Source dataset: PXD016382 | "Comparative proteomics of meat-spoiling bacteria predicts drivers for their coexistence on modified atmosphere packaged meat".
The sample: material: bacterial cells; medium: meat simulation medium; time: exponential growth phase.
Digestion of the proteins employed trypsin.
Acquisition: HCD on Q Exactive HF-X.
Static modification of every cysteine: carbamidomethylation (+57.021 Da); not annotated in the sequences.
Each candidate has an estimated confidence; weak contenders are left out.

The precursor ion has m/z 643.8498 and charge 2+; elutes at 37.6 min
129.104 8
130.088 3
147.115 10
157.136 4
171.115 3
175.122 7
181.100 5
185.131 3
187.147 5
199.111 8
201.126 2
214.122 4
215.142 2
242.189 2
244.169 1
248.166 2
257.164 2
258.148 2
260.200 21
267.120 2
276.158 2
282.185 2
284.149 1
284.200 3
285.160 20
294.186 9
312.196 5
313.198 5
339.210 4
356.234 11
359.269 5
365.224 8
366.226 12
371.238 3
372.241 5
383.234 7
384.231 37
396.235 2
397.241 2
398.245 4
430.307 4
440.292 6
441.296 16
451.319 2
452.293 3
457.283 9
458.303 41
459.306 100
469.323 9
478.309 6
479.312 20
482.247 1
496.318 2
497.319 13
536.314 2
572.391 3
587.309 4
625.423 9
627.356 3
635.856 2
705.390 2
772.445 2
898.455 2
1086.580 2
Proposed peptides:
1) ISDAQHVFLEK, 0.90
Modified residues: none
Elemental formula: C58H91N15O18
Precursor mass error: +14.3 ppm
Explained intensity: 7%
Backbone bonds with an ion: 7 of 10
Peak labels:
129.104 8 y1-H2O
130.088 3 y1-NH3
147.115 10 y1
157.136 4 unknown
171.115 3 unknown
175.122 7 unknown
181.100 5 unknown
185.131 3 unknown
187.147 5 unknown
199.111 8 unknown
201.126 2 b2
214.122 4 unknown
215.142 2 unknown
242.189 2 unknown
244.169 1 unknown
248.166 2 unknown
257.164 2 unknown
258.148 2 y2-H2O
260.200 21 unknown
267.120 2 unknown
276.158 2 y2
282.185 2 unknown
284.149 1 unknown
284.200 3 unknown
285.160 20 unknown
294.186 9 unknown
312.196 5 unknown
313.198 5 unknown
339.210 4 unknown
356.234 11 unknown
359.269 5 unknown
365.224 8 unknown
366.226 12 unknown
371.238 3 unknown
372.241 5 unknown
383.234 7 unknown
384.231 37 unknown
396.235 2 unknown
397.241 2 unknown
398.245 4 unknown
430.307 4 unknown
440.292 6 unknown
441.296 16 unknown
451.319 2 unknown
452.293 3 unknown
457.283 9 unknown
458.303 41 unknown
459.306 100 unknown
469.323 9 unknown
478.309 6 unknown
479.312 20 unknown
482.247 1 unknown
496.318 2 unknown
497.319 13 unknown
536.314 2 y4
572.391 3 unknown
587.309 4 y10^2+
625.423 9 unknown
627.356 3 unknown
635.856 2 unknown
705.390 2 unknown
772.445 2 y6
898.455 2 b8
1086.580 2 y9